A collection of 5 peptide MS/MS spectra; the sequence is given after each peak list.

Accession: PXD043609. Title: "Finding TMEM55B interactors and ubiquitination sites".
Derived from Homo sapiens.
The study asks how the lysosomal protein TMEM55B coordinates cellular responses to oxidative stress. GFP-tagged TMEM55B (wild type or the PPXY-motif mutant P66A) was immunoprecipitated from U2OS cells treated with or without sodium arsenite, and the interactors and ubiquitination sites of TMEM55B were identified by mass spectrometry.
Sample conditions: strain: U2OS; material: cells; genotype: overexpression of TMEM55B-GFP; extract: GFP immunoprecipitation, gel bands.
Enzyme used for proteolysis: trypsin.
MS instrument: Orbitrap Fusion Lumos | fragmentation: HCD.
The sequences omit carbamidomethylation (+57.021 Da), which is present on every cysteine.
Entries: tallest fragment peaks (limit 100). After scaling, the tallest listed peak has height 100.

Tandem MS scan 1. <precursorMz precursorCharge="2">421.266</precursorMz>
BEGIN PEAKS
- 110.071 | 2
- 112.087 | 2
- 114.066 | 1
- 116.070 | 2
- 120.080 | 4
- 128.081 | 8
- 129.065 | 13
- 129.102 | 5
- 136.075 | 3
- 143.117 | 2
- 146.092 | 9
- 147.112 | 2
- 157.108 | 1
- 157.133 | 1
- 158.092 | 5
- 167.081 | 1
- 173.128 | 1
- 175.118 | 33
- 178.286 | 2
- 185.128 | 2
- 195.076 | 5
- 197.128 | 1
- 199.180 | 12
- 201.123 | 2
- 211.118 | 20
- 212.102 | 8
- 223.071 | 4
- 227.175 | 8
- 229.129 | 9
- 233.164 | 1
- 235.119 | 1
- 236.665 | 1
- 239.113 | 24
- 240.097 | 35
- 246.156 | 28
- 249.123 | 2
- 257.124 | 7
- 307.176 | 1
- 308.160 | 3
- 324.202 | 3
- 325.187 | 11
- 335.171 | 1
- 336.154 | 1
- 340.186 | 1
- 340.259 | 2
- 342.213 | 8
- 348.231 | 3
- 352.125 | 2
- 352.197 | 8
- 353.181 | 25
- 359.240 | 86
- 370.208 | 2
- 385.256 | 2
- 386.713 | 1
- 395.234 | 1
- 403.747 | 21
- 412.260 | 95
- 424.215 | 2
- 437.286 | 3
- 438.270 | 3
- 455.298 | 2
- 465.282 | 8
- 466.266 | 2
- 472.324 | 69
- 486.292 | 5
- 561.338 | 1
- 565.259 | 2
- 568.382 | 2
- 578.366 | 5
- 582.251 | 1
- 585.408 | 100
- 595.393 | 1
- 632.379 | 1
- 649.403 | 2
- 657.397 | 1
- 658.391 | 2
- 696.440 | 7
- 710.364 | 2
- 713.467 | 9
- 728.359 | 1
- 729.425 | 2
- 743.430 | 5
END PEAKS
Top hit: QQLILAR (prob. 0.99)
Chemical formula: C37H68N12O10
Theoretical neutral mass: 840.5181 Da
Backbone bonds with an ion: 6 of 6
Protein match: 26S proteasome non-ATPase regulatory subunit 8 (PSMD8, P48556)
Observed mass: 840.517 Da
Order not shown by the fragments: none
Peak labels:
* 175.118 = y1
* 246.156 = y2
* 359.240 = y3
* 472.324 = y4
* 236.665 = y4++
* 585.408 = y5
* 713.467 = y6
* 257.124 = b2
* 370.208 = b3
* 157.108 = y1-H2O
* 158.092 = y1-NH3
* 455.298 = y4-NH3
* 568.382 = y5-NH3
* 696.440 = y6-NH3
* 239.113 = b2-H2O
* 240.097 = b2-NH3
* 352.197 = b3-H2O
* 353.181 = b3-NH3
* 465.282 = b4-H2O
* 466.266 = b4-NH3
* 578.366 = b5-H2O
* 649.403 = b6-H2O
* 229.129 = a2
* 342.213 = a3
* 412.260 = parent-H2O++
* 157.133 = internal LA-CO
* 185.128 = internal LA
* 199.180 = internal LI-CO
* 227.175 = internal LI
* 340.259 = internal LIL
* 112.087 = R-NH3 immonium

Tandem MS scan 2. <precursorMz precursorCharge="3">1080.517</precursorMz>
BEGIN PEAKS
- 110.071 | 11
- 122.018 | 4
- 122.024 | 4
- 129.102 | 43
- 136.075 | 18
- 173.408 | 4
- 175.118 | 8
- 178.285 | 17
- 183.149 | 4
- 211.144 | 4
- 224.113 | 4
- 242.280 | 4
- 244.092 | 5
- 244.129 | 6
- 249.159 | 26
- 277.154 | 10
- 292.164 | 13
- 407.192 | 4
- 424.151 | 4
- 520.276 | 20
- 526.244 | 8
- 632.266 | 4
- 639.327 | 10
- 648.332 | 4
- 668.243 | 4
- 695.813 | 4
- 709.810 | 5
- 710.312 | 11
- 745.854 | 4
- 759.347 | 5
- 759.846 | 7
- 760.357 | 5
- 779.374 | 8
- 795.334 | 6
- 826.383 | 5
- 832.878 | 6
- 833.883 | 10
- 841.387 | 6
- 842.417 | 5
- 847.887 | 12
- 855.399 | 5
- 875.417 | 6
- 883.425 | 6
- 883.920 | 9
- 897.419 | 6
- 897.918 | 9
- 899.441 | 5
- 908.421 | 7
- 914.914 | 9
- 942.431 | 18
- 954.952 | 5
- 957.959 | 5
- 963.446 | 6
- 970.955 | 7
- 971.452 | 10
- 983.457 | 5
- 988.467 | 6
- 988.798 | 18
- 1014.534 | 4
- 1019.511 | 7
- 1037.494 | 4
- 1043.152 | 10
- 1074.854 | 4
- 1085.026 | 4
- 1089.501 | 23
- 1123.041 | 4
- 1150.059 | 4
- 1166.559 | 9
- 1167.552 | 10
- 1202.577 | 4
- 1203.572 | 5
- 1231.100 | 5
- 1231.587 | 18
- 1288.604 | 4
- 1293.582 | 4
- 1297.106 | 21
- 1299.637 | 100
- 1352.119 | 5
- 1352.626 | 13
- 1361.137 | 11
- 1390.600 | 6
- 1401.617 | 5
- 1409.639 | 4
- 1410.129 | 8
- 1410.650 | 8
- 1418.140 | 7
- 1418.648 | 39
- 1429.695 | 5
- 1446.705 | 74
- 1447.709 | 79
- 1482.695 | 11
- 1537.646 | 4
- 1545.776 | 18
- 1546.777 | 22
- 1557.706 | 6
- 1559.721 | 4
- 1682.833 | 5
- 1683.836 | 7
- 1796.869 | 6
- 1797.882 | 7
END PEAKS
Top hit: IYKDQMEYMLQNHVFPLFSSELGYMR (prob. 0.99)
Chemical formula: C148H219N35O41S3
Theoretical neutral mass: 3238.5290 Da
Backbone bonds with an ion: 20 of 25
Protein match: Importin-7 (IPO7, O95373)
Observed mass: 3238.529 Da
Order not shown by the fragments: I1-Y2, L10-Q11, S20-E21, G23-M25
Peak labels:
* 175.118 = y1
* 526.244 = y4
* 639.327 = y5
* 855.399 = y7
* 942.431 = y8
* 1089.501 = y9
* 1202.577 = y10
* 1299.637 = y11
* 1446.705 = y12
* 1545.776 = y13
* 1682.833 = y14
* 1796.869 = y15
* 1019.511 = y17++
* 1085.026 = y18++
* 1166.559 = y19++
* 1418.140 = y23++
* 988.467 = y24+++
* 277.154 = b2
* 520.276 = b4
* 648.332 = b5
* 779.374 = b6
* 908.421 = b7
* 1557.706 = b12
* 847.887 = b13++
* 897.419 = b14++
* 970.955 = b15++
* 1352.119 = y22-NH3++
* 1409.639 = y23-NH3++
* 249.159 = a2
* 183.149 = internal PL-CO
* 211.144 = internal PL
* 244.092 = internal DQ
* 244.129 = internal KD
* 292.164 = internal YK
* 407.192 = internal YKD
* 424.151 = internal MEY
* 110.071 = H immonium
* 136.075 = Y immonium
* 897.918 = b14++ 13C
* 971.452 = b15++ 13C
* 988.798 = y24+++ 13C
* 1203.572 = y10 13C
* 1352.626 = y22-NH3++ 13C
* 1410.129 = y23-NH3++ 13C
* 1447.709 = y12 13C
* 1546.777 = y13 13C
* 1683.836 = y14 13C
* 1797.882 = y15 13C

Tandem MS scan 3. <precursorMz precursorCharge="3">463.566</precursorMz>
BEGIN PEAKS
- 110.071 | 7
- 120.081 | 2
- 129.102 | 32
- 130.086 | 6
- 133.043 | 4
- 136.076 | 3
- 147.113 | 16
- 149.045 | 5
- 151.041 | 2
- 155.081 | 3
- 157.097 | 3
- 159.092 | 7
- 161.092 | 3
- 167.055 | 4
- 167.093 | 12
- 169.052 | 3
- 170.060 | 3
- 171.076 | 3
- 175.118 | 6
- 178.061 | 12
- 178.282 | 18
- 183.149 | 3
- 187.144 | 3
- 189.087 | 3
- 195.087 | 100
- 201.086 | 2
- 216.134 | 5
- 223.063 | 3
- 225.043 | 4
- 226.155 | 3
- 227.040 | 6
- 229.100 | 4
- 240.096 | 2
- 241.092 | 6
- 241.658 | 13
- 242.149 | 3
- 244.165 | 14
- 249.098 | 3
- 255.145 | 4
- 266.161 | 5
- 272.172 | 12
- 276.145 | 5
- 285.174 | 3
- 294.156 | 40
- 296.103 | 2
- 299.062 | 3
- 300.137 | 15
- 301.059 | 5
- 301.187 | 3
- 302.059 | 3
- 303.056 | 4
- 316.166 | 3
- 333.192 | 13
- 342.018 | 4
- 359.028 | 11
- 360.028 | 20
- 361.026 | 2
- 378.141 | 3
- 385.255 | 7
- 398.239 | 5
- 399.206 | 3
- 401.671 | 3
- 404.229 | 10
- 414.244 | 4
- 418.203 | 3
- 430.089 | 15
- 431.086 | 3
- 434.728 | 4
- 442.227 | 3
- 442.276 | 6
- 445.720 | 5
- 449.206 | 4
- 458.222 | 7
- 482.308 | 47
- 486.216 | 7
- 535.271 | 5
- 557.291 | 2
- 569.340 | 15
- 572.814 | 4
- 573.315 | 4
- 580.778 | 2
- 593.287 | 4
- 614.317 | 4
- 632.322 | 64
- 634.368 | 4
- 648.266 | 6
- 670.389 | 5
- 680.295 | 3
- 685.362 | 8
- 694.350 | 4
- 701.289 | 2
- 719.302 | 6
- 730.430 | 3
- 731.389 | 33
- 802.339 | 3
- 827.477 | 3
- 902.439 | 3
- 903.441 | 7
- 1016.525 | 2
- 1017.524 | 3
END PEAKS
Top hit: SKMDGEATSPLPR (prob. 0.99)
Chemical formula: C57H97N17O21S
Theoretical neutral mass: 1387.6766 Da
Backbone bonds with an ion: 8 of 12
Protein match: Pleckstrin homology-like domain family B member 1 (PHLDB1, Q86UU1)
Observed mass: 1387.676 Da
Order not shown by the fragments: S1-K2, M3-E6
Peak labels:
* 175.118 = y1
* 272.172 = y2
* 385.255 = y3
* 482.308 = y4
* 241.658 = y4++
* 569.340 = y5
* 285.174 = y5++
* 670.389 = y6
* 216.134 = b2
* 648.266 = b6
* 719.302 = b7
* 255.145 = y2-NH3
* 701.289 = b7-H2O
* 802.339 = b8-H2O
* 401.671 = b8-H2O++

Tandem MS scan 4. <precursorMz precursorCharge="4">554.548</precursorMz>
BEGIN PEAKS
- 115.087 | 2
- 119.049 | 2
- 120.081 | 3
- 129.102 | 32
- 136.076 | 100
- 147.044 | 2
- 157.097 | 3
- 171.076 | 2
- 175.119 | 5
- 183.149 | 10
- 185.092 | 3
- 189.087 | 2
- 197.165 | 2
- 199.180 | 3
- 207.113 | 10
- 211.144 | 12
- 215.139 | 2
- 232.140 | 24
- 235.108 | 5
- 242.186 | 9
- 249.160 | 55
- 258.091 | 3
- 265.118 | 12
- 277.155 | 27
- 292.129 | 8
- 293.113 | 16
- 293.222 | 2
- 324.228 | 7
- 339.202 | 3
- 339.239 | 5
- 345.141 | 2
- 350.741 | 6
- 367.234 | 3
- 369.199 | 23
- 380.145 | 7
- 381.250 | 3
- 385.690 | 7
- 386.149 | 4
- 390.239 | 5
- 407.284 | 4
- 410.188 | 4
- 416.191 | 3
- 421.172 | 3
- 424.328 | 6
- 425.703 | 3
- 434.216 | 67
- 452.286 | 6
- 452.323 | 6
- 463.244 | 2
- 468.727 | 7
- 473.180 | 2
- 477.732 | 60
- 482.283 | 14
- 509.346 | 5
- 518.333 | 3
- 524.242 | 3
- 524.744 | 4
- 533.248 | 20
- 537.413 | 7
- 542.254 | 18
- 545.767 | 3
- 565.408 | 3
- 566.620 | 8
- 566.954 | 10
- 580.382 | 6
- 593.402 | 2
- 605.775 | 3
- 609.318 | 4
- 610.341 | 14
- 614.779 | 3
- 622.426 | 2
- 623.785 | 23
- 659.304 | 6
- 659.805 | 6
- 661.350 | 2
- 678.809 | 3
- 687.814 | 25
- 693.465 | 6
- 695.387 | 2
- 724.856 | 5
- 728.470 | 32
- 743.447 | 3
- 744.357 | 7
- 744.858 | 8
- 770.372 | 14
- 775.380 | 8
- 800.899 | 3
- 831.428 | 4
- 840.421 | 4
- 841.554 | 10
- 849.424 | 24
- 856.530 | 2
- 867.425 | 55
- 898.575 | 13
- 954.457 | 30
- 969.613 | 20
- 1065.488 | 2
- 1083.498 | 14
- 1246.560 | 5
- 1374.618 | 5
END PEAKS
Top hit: YLLKPLIGAYESPCQLHGR (prob. 0.99)
Chemical formula: C101H159N27O27S
Theoretical neutral mass: 2214.1619 Da
Backbone bonds with an ion: 17 of 18
Protein match: WD repeat-containing protein 81 (WDR81, Q562E7)
Observed mass: 2214.163 Da
Order not shown by the fragments: Y1-L2
Peak labels:
* 175.119 = y1
* 232.140 = y2
* 369.199 = y3
* 482.283 = y4
* 610.341 = y5
* 770.372 = y6
* 385.690 = y6++
* 867.425 = y7
* 434.216 = y7++
* 954.457 = y8
* 477.732 = y8++
* 1083.498 = y9
* 542.254 = y9++
* 1246.560 = y10
* 623.785 = y10++
* 416.191 = y10+++
* 659.304 = y11++
* 1374.618 = y12
* 687.814 = y12++
* 744.357 = y13++
* 800.899 = y14++
* 849.424 = y15++
* 566.620 = y15+++
* 609.318 = y16+++
* 277.155 = b2
* 390.239 = b3
* 518.333 = b4
* 728.470 = b6
* 841.554 = b7
* 898.575 = b8
* 969.613 = b9
* 425.703 = y7-NH3++
* 468.727 = y8-H2O++
* 1065.488 = y9-H2O
* 533.248 = y9-H2O++
* 614.779 = y10-H2O++
* 678.809 = y12-H2O++
* 840.421 = y15-H2O++
* 249.160 = a2
* 157.097 = internal SP-CO
* 183.149 = internal PL-CO
* 185.092 = internal SP
* 207.113 = internal AY-CO
* 211.144 = internal PL
* 235.108 = internal AY
* 242.186 = internal LK
* 258.091 = internal PC
* 265.118 = internal YE-CO
* 292.129 = internal GAY
* 293.113 = internal YE
* 324.228 = internal PLI
* 339.239 = internal LKP
* 380.145 = internal YES
* 381.250 = internal PLIG
* 386.149 = internal PCQ
* 421.172 = internal GAYE
* 452.286 = internal PLIGA
* 452.323 = internal LLKP
* 473.180 = internal SPCQ
* 136.076 = Y immonium
* 566.954 = y15+++ 13C
* 659.805 = y11++ 13C
* 744.858 = y13++ 13C

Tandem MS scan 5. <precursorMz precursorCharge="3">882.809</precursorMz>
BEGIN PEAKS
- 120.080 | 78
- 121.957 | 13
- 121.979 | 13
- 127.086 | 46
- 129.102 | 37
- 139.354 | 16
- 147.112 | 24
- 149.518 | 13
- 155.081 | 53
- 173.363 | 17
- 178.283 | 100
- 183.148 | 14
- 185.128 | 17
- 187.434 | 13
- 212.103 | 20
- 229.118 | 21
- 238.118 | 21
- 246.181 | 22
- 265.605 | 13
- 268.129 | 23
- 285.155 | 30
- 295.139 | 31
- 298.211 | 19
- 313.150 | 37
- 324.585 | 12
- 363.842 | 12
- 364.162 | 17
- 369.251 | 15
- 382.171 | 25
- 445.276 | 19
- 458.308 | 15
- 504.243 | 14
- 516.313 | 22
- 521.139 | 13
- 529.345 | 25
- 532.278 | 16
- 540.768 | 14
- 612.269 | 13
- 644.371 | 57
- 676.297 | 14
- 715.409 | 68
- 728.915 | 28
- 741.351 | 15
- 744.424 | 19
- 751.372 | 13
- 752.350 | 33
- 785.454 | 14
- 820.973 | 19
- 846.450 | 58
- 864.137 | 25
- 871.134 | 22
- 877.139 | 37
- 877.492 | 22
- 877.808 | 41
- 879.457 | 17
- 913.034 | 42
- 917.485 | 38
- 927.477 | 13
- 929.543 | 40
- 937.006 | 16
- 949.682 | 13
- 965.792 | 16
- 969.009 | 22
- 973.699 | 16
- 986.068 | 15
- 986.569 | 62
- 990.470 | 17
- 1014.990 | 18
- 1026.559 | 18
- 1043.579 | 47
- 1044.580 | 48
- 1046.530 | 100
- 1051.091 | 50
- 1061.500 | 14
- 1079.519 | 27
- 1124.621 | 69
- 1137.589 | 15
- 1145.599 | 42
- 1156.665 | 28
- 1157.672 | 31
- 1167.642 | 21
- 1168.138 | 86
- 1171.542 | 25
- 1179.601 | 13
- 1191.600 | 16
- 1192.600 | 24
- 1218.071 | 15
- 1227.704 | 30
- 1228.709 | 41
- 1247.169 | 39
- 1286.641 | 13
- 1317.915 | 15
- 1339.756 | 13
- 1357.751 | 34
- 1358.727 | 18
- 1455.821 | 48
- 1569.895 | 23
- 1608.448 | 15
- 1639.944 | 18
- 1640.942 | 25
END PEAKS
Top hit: GPGTSFEFALAIVEALNGKEVAAQVK (prob. 0.99)
Chemical formula: C120H192N30O37
Theoretical neutral mass: 2645.4065 Da
Backbone bonds with an ion: 15 of 25
Protein match: Parkinson disease protein 7 (PARK7, Q99497)
Observed mass: 2645.405 Da
Order not shown by the fragments: G1-P2, S5-E7, F8-L10, A11-I12, V13-E14, G18-K19, E20-V21, A23-Q24
Peak labels:
* 147.112 = y1
* 246.181 = y2
* 445.276 = y4
* 516.313 = y5
* 744.424 = y7
* 929.543 = y9
* 1043.579 = y10
* 1156.665 = y11
* 1227.704 = y12
* 1455.821 = y14
* 1639.944 = y16
* 986.068 = y19++
* 1167.642 = y22++
* 155.081 = b2
* 212.103 = b3
* 313.150 = b4
* 676.297 = b7
* 1191.600 = b12
* 129.102 = y1-H2O
* 1026.559 = y10-NH3
* 295.139 = b4-H2O
* 382.171 = b5-H2O
* 1192.600 = b24-NH3++
* 127.086 = a2
* 285.155 = a4
* 877.139 = parent-NH3+++
* 298.211 = internal LAI
* 369.251 = internal ALAI
* 120.080 = F immonium
* 1044.580 = y10 13C
* 1157.672 = y11 13C
* 1228.709 = y12 13C
* 1640.942 = y16 13C